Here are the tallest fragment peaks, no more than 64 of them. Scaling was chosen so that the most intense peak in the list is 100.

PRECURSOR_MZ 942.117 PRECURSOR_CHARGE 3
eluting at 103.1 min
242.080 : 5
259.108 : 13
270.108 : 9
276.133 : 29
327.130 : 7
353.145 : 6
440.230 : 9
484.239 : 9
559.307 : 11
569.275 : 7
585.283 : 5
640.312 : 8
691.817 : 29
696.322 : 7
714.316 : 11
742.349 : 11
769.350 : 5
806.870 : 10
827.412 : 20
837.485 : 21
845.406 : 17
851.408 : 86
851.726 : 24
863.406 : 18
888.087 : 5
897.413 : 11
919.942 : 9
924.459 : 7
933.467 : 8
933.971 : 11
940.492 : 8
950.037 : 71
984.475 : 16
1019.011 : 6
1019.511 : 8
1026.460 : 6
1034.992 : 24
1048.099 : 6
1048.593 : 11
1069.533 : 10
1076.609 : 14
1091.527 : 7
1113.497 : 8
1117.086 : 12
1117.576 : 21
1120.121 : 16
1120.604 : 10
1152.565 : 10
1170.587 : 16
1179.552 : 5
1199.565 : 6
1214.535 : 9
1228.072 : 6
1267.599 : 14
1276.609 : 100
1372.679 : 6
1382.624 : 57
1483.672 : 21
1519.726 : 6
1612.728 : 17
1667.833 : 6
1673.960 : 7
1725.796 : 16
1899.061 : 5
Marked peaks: 1372.679 -> y13 | 933.971 -> y17++ | 1117.086 -> y21++
Peptide call: GSGM[Oxidation]ENPVAVTVFFGANDATLKDENPK
Posterior probability: 60%
Other contenders: something else, 40%
Observed mass: 2823.329 Da

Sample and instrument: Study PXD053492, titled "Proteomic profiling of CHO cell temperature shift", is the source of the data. The material is from Cricetulus griseus. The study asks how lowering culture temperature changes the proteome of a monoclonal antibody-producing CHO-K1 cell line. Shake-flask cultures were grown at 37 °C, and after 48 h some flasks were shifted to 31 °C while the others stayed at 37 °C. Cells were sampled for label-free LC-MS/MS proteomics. Experimental condition: strain: CHO-K1 (monoclonal antibody producing); material: cells; medium: SFM-II; treatment: 37 °C (no shift). The protease here was trypsin. Run on Orbitrap Eclipse, fragmented with HCD.